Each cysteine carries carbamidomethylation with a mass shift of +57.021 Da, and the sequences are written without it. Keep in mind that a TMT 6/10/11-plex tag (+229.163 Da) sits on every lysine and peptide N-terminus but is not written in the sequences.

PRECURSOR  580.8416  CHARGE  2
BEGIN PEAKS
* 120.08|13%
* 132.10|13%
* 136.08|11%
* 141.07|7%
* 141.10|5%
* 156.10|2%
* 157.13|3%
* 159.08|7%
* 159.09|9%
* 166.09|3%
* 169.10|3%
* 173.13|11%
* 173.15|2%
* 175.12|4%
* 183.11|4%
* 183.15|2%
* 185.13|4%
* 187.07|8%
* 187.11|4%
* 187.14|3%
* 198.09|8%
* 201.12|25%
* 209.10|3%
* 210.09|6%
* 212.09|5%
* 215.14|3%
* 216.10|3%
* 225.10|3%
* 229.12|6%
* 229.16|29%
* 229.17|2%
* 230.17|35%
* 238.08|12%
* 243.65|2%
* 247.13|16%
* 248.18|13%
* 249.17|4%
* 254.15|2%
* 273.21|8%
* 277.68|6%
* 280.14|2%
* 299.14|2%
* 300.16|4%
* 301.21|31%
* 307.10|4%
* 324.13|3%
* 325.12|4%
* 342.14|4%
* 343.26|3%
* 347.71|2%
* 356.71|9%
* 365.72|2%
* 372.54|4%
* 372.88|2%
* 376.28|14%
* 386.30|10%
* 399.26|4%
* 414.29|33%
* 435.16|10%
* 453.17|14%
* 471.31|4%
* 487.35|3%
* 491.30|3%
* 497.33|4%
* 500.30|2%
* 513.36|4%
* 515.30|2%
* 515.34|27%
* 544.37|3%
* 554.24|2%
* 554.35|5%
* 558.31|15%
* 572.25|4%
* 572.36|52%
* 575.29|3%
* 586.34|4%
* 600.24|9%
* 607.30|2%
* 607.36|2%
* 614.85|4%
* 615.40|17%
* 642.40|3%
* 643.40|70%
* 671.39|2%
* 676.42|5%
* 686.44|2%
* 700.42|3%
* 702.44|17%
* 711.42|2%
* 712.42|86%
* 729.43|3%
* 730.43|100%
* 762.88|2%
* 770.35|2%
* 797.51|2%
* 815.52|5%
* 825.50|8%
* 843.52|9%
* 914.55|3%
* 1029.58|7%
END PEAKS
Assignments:
132.10,y1
141.07,internal TG-H2O
157.13,internal LA-CO
159.08,internal TG
173.13,internal SL-CO
183.11,internal SL-H2O
185.13,internal LA
187.07,internal AD
187.14,internal IT-CO
198.09,internal GAS-H2O
201.12,internal SL
215.14,internal IT
216.10,internal GAS
229.12,y2-H2O
230.17,intact tag
247.13,y2
273.21,a1
300.16,y3-H2O
301.21,b1
386.30,a2
414.29,b2
487.35,a3
497.33,b3-H2O
515.34,b3
544.37,a4
554.35,b4-H2O
572.36,b4
615.40,a5
643.40,b5
702.44,a6
712.42,b6-H2O
730.43,b6
815.52,a7
825.50,b7-H2O
843.52,b7
914.55,b8
1029.58,b9
Possible identities:
* AITGASLADI (confidence 0.99)
Molecular formula: C48[13C]4H90N11[15N]O17 | Calculated mass: 1159.6651 Da | Intensity explained: 67% | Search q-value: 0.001 | Taxon: Homo sapiens | Observed mass: 1159.669 Da | Residues whose order the peaks leave open: none

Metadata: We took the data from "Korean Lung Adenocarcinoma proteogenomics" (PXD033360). The material is from Homo sapiens. Recorded for this sample: material: lung tissue; clinical group: never-smoker lung adenocarcinoma without EGFR or ALK alteration; extract: tryptic peptides, high-pH reversed-phase fraction, global proteome; fraction: 16. Cleaved with trypsin. Spectra were acquired by HCD fragmentation; the instrument was Q Exactive.